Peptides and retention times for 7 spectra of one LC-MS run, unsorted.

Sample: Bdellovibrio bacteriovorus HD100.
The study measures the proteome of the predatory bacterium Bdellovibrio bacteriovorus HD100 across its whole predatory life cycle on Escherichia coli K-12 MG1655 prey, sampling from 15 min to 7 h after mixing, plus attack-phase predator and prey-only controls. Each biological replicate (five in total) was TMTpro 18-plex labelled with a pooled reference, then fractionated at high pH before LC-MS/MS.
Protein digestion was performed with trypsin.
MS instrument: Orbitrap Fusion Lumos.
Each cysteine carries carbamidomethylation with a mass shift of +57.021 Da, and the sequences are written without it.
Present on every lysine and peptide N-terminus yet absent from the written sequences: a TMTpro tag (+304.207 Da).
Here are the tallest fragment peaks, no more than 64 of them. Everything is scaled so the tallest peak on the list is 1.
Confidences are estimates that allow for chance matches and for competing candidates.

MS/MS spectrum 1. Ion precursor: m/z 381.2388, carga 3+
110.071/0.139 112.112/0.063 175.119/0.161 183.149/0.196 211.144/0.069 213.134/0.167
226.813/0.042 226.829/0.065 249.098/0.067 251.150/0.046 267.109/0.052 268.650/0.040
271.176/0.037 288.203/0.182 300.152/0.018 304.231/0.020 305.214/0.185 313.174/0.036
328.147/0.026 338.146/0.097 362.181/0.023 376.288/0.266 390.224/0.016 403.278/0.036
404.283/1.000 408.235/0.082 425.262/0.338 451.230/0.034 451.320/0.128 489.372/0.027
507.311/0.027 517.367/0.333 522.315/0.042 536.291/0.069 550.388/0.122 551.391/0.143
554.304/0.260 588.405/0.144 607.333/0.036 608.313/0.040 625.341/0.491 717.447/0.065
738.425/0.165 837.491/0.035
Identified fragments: Imm-H at 110.071, y1 at 175.119, y3 2+ at 213.134, int(EH-H2O) at 249.098, int(HL) at 251.150, int(EH) at 267.109, y4-H2O 2+ at 268.650, y2-NH3 at 271.176, y2 at 288.203, cleaved tag at 305.214, y5 2+ at 313.174, int(AEH) at 338.146, a1 at 376.288, b1 at 404.283, y3-NH3 at 408.235, y3 at 425.262, int(IAEH) at 451.230, a2 at 489.372, b2 at 517.367, y4-H2O at 536.291, y4 at 554.304, b3 at 588.405, y5-H2O at 607.333, y5-NH3 at 608.313, y5 at 625.341, b4 at 717.447, y6 at 738.425
Candidates:
- VIAEHLR (confidence 0.99)
Recorded at 45.9 min

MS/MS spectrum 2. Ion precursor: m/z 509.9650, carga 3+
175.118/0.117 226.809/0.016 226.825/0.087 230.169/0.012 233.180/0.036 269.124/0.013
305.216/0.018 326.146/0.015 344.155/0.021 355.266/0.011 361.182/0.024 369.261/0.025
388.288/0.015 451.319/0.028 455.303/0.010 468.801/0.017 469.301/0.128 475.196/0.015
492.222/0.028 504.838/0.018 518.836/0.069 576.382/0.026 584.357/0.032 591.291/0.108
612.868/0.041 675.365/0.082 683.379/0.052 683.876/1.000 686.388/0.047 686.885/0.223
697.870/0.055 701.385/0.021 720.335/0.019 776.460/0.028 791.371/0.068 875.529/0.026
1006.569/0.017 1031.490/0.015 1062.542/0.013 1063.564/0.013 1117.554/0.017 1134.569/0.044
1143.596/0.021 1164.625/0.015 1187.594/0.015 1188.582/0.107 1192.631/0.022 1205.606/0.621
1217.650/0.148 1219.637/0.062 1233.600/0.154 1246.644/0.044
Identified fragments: y1 at 175.118, cleaved tag at 305.216, y3-NH3 at 344.155, y3 at 361.182, b1 2+ at 369.261, b3 2+ at 469.301, y4-NH3 at 475.196, y4 at 492.222, b4 2+ at 518.836, b5 2+ at 584.357, y5 at 591.291, b6 2+ at 612.868, y6 at 720.335, y7 at 791.371
Candidates:
- KAEVMGER (confidence 0.99)
Recorded at 41.8 min

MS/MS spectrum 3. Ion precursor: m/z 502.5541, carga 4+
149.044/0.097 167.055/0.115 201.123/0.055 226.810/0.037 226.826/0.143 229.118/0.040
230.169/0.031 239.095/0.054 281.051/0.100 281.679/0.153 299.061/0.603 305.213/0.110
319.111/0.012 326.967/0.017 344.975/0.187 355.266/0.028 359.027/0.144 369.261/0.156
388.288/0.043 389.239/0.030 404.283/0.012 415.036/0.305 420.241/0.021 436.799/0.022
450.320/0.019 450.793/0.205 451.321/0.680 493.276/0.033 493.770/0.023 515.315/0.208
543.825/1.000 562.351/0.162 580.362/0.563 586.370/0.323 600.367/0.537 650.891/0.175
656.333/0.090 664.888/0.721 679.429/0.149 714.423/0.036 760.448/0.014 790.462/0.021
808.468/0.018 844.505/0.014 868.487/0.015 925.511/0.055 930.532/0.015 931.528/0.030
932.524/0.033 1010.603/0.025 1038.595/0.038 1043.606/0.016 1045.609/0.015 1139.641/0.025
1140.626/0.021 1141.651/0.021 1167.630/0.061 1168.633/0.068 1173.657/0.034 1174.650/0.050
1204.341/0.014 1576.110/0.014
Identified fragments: int(EV-CO) at 201.123, int(EV) at 229.118, y2-H2O 2+ at 281.679, cleaved tag at 305.213, b1 2+ at 369.261, b2 2+ at 450.793, y1 at 451.321, b3 2+ at 515.315, b4 2+ at 543.825, y2-H2O at 562.351, y2 at 580.362, b5 2+ at 600.367, b6 2+ at 664.888, y3 at 679.429, b7 2+ at 714.423, y4-H2O at 790.462, y4 at 808.468
Candidates:
- KYEGLEVEK (confidence 0.99)
Recorded at 58.1 min

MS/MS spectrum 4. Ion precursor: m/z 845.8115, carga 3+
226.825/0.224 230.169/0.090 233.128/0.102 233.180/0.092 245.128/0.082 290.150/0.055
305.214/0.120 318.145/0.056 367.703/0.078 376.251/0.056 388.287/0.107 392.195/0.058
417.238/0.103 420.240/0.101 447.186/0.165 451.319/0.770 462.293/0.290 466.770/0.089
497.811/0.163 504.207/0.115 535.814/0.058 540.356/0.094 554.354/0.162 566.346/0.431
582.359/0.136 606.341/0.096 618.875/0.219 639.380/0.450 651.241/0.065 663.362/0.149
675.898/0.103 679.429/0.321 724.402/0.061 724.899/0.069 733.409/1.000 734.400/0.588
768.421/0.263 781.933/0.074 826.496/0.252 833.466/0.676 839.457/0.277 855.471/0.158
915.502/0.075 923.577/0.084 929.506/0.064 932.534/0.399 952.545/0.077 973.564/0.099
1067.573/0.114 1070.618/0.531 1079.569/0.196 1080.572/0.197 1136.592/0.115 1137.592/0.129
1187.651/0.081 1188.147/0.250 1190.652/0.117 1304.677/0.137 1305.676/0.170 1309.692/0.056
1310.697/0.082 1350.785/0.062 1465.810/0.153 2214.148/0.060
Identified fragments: int(PF) at 245.128, cleaved tag at 305.214, b1 at 376.251, int(PFF) at 392.195, y1 at 451.319, b3 2+ at 462.293, b4 2+ at 497.811, y6 2+ at 535.814, b5 2+ at 554.354, y2 at 566.346, b6 2+ at 618.875, b7 2+ at 675.898, y3 at 679.429, b8-H2O 2+ at 724.402, b8-NH3 2+ at 724.899, b8 2+ at 733.409, b9 2+ at 781.933, y4 at 826.496, b10 2+ at 855.471, b3 at 923.577, y5 at 973.564, y6 at 1070.618, b7 at 1350.785, b8 at 1465.810
Candidates:
- AKDALENDPFFLDK (confidence 0.99)
Probable co-eluting peptide: DSVGAVVM(ox)GPYADLAEGMK, charge 3, m/z 845.44; its peaks: y2 at 582.359, b3 at 606.341, y3 at 639.380, b4 at 663.362, b5 at 734.400, y4 at 768.421, b6 at 833.466, y5 at 839.457, b7 at 932.534, y6 at 952.545, y7 at 1067.573, b8 at 1079.569, b9 at 1136.592
Recorded at 80.7 min

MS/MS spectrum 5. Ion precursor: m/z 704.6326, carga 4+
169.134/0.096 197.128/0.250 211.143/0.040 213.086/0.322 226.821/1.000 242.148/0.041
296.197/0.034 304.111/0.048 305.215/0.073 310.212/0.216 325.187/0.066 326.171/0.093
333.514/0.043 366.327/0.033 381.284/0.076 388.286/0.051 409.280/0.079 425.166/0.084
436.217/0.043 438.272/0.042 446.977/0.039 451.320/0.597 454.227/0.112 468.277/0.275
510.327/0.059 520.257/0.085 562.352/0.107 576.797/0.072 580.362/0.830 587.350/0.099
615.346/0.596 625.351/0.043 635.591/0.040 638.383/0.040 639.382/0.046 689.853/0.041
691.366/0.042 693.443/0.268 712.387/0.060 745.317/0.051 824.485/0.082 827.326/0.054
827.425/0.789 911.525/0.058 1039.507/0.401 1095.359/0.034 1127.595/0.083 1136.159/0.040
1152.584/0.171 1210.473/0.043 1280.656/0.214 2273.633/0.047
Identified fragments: int(PV-CO) at 169.134, int(PV) at 197.128, int(PD) at 213.086, int(LQ) at 242.148, int(TDS) at 304.111, cleaved tag at 305.215, int(PVI) at 310.212, int(QPV) at 325.187, int(PDL) at 326.171, int(PVIV) at 409.280, int(PDPD) at 425.166, int(LQPV) at 438.272, y1 at 451.320, int(PDLQ) at 454.227, b1 at 468.277, int(PVIVT) at 510.327, y2-H2O at 562.352, y2 at 580.362, a2 at 587.350, b2 at 615.346, int(PVIVTD) at 625.351, y3 at 693.443, y4 at 824.485, b4 at 827.425, y5 at 911.525, b6 at 1039.507, y7 at 1127.595, b7 at 1152.584, b8 at 1280.656
Candidates:
- YFPDPDLQPVIVTDSMIEK (confidence 0.99)
Recorded at 88.9 min

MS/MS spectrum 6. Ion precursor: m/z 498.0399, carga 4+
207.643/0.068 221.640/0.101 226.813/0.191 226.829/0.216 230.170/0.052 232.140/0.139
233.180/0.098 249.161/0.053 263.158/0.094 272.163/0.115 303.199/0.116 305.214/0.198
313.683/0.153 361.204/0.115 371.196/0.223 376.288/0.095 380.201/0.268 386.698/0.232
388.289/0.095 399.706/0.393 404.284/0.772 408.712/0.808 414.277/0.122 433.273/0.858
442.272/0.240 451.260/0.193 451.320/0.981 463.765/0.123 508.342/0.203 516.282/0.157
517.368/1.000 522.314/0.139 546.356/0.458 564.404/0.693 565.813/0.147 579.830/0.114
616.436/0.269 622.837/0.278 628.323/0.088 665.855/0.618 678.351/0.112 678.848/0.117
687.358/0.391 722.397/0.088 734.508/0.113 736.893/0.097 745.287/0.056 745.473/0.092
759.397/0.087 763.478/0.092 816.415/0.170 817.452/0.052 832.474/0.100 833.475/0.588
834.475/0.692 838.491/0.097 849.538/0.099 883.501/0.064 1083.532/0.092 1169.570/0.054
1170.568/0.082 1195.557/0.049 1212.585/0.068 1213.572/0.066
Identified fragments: cleaved tag at 305.214, a1 at 376.288, b1 at 404.284, y1 at 451.320, y2 at 508.342, y6 2+ at 516.282, b2 at 517.368, y7 2+ at 565.813, b3 at 616.436, y8 2+ at 622.837, y9-H2O 2+ at 678.351, y9-NH3 2+ at 678.848, y9 2+ at 687.358, y10 2+ at 736.893, b4 at 745.473
Candidates:
- VLVENVDRDHGK (confidence 0.99)
Probable co-eluting peptide: HTTDGLLK, charge 3, m/z 498.30; its peaks: y2 at 564.404, y4 at 734.508, b4 at 759.397, b5 at 816.415, y5 at 849.538
Recorded at 49.2 min

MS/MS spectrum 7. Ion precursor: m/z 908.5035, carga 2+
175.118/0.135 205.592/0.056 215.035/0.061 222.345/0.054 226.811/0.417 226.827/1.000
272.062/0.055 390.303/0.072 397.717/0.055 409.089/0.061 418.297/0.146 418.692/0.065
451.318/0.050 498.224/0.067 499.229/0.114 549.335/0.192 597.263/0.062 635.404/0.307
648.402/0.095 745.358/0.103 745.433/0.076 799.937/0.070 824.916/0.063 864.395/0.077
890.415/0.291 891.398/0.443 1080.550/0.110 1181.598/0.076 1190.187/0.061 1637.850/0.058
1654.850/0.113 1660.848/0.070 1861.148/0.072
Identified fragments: a1 at 390.303, b1 at 418.297, y1 at 451.318, b2 at 549.335, y3 at 635.404, b3 at 648.402, b7 at 1080.550, b8 at 1181.598
Candidates:
- IMVSSEETPSK (confidence 0.99)
Recorded at 58.0 min